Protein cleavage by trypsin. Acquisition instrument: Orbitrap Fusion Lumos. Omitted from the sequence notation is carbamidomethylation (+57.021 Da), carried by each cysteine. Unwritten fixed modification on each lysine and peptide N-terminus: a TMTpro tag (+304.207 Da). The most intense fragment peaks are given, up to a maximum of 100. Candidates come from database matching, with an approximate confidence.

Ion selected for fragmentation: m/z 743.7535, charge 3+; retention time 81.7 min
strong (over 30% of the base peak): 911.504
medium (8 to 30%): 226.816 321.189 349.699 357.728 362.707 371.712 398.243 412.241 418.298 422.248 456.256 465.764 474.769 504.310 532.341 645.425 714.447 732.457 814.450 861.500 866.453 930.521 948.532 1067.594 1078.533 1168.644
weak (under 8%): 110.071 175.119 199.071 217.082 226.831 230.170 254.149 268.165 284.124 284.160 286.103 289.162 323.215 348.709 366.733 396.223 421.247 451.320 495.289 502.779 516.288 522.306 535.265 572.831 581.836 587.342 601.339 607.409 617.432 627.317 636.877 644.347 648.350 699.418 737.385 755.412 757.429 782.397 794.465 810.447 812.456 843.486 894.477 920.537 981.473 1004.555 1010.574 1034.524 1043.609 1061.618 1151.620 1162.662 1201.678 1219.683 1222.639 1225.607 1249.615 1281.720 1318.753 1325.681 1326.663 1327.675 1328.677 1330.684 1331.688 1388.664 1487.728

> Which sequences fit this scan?
- INLSESLTGVPGLQVQNR: 0.99

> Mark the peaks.
y1 175.119
SE-H2O internal 199.071
SE internal 217.082
GVP internal 254.149
PGL internal 268.165
y2 289.162
PGLQ internal 396.223
b1 418.298
y8++ 456.256
PGLQV internal 495.289
y4 516.288
b2 532.341
a3 617.432
y5-NH3 627.317
y5 644.347
b3 645.425
b4-H2O 714.447
b4 732.457
y6 757.429
y7 814.450
b5-H2O 843.486
b5 861.500
y8-NH3 894.477
y8 911.504
a6 920.537
b6-H2O 930.521
b6 948.532
y9 1010.574
b7-H2O 1043.609
b7 1061.618
y10 1067.594
y11-NH3 1151.620
b8 1162.662
y11 1168.644
b9-H2O 1201.678
b9 1219.683
y12 1281.720
b10 1318.753

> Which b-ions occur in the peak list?
b1, b2, b3, b4, b5, b6, b7, b8, b9 and b10.

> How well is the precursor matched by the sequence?
A theoretical m/z of 743.7556 puts the error at -2.8 ppm.

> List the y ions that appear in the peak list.
y1, y2, y4, y5, y6, y7, y8, y9, y10, y11 and y12.